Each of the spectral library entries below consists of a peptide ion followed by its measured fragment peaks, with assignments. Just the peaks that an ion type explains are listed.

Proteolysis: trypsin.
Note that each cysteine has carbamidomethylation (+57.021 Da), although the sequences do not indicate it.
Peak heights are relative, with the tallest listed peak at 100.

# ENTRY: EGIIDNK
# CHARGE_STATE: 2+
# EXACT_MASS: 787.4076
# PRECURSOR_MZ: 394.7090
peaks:
86.10 | 34 immonium L/I
129.10 | 12 y1-H2O
169.06 | 8 b2-H2O
187.07 | 9 b2
244.13 | 15 y2-NH3
261.15 | 49 y2
282.14 | 10 b3-H2O
300.15 | 4 b3
301.68 | 7 y5++
358.17 | 6 y3-H2O
359.16 | 16 y3-NH3
376.18 | 100 y3
471.25 | 5 y4-H2O
489.26 | 58 y4
528.28 | 4 b5
602.36 | 9 y5
659.36 | 8 y6
788.41 | 40 parent
//
Posterior probability: 0.98